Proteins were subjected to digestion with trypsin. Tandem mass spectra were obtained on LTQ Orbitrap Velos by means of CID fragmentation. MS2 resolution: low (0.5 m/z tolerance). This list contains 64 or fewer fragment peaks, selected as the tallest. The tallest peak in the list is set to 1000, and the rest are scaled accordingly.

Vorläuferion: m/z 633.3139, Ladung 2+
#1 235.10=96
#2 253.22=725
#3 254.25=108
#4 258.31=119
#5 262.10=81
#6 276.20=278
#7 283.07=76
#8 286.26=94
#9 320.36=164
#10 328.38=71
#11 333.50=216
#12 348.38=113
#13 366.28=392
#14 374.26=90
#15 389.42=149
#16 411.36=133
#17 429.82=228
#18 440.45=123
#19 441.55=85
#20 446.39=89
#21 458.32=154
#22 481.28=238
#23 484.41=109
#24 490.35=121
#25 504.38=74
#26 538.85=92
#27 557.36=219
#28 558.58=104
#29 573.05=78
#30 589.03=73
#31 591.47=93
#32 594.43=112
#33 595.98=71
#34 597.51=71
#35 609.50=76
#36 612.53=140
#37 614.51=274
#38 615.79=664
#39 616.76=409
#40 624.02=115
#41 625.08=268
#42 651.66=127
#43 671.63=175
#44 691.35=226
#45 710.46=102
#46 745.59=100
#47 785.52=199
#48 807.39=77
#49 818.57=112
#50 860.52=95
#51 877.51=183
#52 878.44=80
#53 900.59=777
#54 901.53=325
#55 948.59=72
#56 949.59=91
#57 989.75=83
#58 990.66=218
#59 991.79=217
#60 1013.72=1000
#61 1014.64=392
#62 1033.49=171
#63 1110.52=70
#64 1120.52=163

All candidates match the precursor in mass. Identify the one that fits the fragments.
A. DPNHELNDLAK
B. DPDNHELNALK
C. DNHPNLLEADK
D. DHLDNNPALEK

Chosen: D (DHLDNNPALEK).

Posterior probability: 99%
What each peak is: b2+ (253.22) | y2-H2O+ (258.31) | y2+ (276.20) | b3-H2O+ (348.38) | b3+ (366.28) | y3+ (389.42) | b4+ (481.28) | y5+ (557.36) | y6+ (671.63) | b6-H2O+ (691.35) | y7+ (785.52) | b8-NH3+ (860.52) | b8+ (877.51) | b8+ 13C (878.44) | y8+ (900.59) | y8+ 13C (901.53) | b9+ (990.66) | y9+ (1013.72) | y9+ 13C (1014.64)